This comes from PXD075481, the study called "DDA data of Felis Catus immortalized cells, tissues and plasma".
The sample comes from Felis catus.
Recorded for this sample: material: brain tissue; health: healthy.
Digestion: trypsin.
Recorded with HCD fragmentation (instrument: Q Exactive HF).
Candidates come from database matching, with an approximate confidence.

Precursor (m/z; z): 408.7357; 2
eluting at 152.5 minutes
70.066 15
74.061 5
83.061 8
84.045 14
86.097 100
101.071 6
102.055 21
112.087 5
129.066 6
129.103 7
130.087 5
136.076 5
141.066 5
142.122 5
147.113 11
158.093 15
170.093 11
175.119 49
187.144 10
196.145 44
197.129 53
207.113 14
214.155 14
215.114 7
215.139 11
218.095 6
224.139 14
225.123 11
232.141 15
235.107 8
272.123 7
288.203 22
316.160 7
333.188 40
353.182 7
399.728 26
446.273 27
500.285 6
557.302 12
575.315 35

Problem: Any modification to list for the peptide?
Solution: No, there is none to report.

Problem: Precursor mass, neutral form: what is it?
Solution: Computed: 815.457 Da. Method: (m/z − 1.00728) × 2.

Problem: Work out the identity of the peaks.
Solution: 175.119 = y1 +R; 232.141 = y2 +G; 333.188 = y3 +T; 446.273 = y4 +I; 575.315 = y5 +E; 158.093 = y1-NH3; 215.114 = y2-NH3; 316.160 = y3-NH3; 557.302 = y5-H2O; 224.139 = b2-H2O; 225.123 = b2-NH3; 353.182 = b3-H2O; 101.071 = a1; 214.155 = a2; 399.728 = prec-H2O^2+; 187.144 = int(IT-CO); 197.129 = int(IT-H2O); 215.139 = int(IT); 74.061 = Imm-T; 84.045 = Imm-E-H2O; 86.097 = Imm-L/I; 102.055 = Imm-E; 112.087 = Imm-R-NH3

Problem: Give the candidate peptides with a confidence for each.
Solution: QLEITGR - very high

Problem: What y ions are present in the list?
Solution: y1, y2, y3, y4 and y5.

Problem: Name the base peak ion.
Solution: The ion Imm-L/I gives the peak at m/z 86.097; it corresponds to the immonium ion of leucine or isoleucine.